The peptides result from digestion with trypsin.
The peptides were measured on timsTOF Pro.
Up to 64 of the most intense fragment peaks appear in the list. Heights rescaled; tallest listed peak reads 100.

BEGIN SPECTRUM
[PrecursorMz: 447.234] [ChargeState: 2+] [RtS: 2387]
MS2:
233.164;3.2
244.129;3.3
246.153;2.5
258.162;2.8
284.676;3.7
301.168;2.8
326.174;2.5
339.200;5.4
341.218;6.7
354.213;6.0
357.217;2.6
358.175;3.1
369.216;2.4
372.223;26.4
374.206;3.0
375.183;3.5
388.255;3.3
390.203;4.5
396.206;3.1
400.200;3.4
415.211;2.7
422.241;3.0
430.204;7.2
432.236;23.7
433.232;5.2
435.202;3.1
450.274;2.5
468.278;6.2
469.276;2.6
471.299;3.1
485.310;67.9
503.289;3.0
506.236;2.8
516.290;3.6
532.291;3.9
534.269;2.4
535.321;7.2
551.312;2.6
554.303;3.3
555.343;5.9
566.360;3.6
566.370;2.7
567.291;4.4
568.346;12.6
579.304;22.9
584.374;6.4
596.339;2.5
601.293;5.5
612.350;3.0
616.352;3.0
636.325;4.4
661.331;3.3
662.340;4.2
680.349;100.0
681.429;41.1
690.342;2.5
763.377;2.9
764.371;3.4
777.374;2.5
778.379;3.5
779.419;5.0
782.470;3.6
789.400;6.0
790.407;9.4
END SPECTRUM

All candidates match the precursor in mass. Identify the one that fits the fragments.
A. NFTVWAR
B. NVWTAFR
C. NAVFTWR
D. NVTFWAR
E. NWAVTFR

Answer D: NVTFWAR. Ion types: b and y; matched: 3 for A, 3 for B, 1 for C, 5 for D and 1 for E.

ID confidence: secure
Assigned peaks:
246.153,y(2) +AR
432.236,y(3) +W
579.304,y(4) +F
680.349,y(5) +T
779.419,y(6) +V
415.211,y(3)-17
662.340,y(5)-18
435.202,TFW internal
506.236,TFWA internal
534.269,VTFW internal